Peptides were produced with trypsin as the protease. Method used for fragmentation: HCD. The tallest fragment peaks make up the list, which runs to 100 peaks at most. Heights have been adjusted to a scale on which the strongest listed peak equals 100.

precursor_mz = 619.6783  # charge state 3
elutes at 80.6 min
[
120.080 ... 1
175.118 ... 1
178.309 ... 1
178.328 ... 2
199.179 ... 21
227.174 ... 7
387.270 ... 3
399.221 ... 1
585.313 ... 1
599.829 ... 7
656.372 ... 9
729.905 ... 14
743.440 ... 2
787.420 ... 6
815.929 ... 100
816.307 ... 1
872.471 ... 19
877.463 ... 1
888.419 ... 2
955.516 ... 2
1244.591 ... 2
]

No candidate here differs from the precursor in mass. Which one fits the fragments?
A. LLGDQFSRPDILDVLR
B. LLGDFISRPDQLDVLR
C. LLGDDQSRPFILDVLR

Answer B: LLGDFISRPDQLDVLR. Matched b and y ion counts: 8 for A, 12 for B and 8 for C.

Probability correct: 99%
Peak labels: 175.118 is y1; 387.270 is y3; 743.440 is y6; 955.516 is y8; 599.829 is y10^2+; 656.372 is y11^2+; 729.905 is y12^2+; 787.420 is y13^2+; 815.929 is y14^2+; 872.471 is y15^2+; 227.174 is b2; 399.221 is b4; 199.179 is a2; 120.080 is imm(F)